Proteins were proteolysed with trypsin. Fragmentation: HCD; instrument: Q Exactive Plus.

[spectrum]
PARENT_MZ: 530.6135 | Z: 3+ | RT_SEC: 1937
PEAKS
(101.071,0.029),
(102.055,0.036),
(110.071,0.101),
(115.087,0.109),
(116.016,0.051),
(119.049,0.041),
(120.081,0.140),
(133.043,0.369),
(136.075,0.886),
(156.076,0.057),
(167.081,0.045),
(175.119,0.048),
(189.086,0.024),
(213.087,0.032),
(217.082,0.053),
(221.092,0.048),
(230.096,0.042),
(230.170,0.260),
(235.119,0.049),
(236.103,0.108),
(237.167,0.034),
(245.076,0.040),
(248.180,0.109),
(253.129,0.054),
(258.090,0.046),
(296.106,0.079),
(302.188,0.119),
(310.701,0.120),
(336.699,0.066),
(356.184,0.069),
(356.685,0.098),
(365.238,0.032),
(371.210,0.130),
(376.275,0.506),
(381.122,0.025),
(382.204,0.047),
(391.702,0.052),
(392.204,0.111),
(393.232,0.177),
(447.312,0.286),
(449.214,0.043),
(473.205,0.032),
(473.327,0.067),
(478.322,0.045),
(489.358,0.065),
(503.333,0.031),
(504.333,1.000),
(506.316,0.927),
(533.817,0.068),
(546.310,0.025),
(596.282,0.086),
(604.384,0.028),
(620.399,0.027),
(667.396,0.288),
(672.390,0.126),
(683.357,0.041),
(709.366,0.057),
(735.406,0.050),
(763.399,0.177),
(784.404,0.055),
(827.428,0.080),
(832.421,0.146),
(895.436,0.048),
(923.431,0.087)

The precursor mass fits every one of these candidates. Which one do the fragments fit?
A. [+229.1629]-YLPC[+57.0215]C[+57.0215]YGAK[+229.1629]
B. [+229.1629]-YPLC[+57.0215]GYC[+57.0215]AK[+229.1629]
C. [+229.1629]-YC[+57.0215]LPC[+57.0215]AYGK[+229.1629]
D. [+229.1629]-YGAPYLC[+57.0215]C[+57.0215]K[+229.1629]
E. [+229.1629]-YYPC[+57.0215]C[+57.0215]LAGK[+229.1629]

Answer: A, [+229.1629]-YLPC[+57.0215]C[+57.0215]YGAK[+229.1629].

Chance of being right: 99%
Fragment ions: C(cam) immonium 133.043, Y immonium 136.075, int YG 221.092, int PC[+57.0215]-CO 230.096, whole tag 230.170, int PC[+57.0215] 258.090, a1 365.238, y1 376.275, int C[+57.0215]YG 381.122, b1 393.232, y2 447.312, a2 478.322, y3 504.333, b2 506.316, y4 667.396, a4 735.406, b4 763.399, y5 827.428, a5 895.436, b5 923.431